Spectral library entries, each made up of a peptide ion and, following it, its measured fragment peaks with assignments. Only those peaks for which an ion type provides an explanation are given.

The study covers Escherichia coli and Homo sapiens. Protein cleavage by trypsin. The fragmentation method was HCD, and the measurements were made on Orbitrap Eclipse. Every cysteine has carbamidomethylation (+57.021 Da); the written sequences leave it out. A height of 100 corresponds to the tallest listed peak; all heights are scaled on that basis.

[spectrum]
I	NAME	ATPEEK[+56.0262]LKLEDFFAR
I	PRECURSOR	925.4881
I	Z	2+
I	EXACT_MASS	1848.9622
peak_mz      Intensity    assignment
120.08       8.8          imm(F)
155.08       29.3         b2-18
175.12       31.0         y1
242.15       8.9          a3
356.15       11.3         internal-PEE
540.29       24.4         y4
653.35       9.7          internal-PEEK[+56.0262]L
655.32       12.0         y5
726.40       11.4         y11(2+)
784.36       19.7         y6
839.45       100.0        y13(2+)
880.42       87.0         y7-17
897.45       34.4         y7
916.48       11.5         precursor-18(2+)
1025.54      43.4         y8
1138.62      39.0         y9
1322.74      18.0         y10
1451.79      13.2         y11
1677.88      8.0          y13
Posterior probability: 90%